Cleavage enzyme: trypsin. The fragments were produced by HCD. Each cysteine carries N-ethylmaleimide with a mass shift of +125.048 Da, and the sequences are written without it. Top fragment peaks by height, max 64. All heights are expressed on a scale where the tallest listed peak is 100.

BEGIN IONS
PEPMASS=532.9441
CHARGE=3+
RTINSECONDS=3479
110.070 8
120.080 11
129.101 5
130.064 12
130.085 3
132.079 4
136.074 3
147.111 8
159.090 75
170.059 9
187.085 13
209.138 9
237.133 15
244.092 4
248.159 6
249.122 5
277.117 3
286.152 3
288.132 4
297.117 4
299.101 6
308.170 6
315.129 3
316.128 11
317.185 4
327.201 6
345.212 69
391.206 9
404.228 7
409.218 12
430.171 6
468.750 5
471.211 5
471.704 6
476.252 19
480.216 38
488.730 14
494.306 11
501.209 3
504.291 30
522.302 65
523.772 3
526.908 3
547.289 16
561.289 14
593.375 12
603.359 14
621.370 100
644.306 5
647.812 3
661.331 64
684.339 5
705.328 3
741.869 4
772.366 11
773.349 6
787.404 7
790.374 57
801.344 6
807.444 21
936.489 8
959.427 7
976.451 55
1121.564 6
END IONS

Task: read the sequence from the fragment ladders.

Precursor at m/z 532.9441 and 3+, hence neutral mass 1595.810 Da.

With water plus a proton (19.018) as the starting point, the y ladder from the C-terminus reads:
y1 147.111: +128.093 = K
y2 248.159: +101.048 = T
y3 345.212: +97.053 = P
y4 476.252: +131.040 = M
y5 547.289: +71.037 = A
y6 661.331: +114.042 = N
y7 790.374: +129.043 = E
y8 976.451: +186.077 = W
Spacing between the final y ion and MH+: 620.37 = residues left unassigned

Stepping through the b ions from the N-terminus, beginning from a proton (1.007):
b2 237.133: +236.126 = perhaps H + V (order unknown)
b3 308.170: +71.037 = A
b4 409.218: +101.048 = T
b5 522.302: +113.084 = L/I
b6 621.370: +99.068 = V
b7 807.444: +186.074 = W
b8 936.489: +129.045 = E
b10 1121.564: +185.075 = perhaps A + N, or G + Q (order unknown)

What the steps support is [236.126 Da]ATLVWENAMPTK; they leave the rest open. L stands for leucine or isoleucine, which have the same mass.

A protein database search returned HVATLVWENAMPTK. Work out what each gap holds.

HV accounts for the 236.126 gap (calc. 236.127).
Peptide mass: 1595.813 Da (calculated).

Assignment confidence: 0.99
Peak labels: b6 621.370, W immonium 159.090, y3 345.212, b5 522.302, y6 661.331, y7 790.374, y8 976.451, y8-NH3++ 480.216, b5-H2O 504.291, b7 807.444, y4 476.252, y5 547.289, b2 237.133, y8++ 488.730, b10++ 561.289, b6-H2O 603.359, b4 409.218, a6 593.375, a5 494.306, y7-H2O 772.366, int WE 316.128, a2 209.138, b4-H2O 391.206, b8 936.489, y1 147.111, H immonium 110.070, b7++ 404.228, y8-NH3 959.427, y2 248.159, b10 1121.564, int WEN 430.171, y7-NH3 773.349, y3-H2O 327.201, b3 308.170, b8++ 468.750, y1-H2O 129.101, y6-NH3 644.306, int WE-CO 288.132, int EN 244.092, int ENA-H2O 297.117, int ENA 315.129, int VW 286.152, y1-NH3 130.085, int WENA 501.209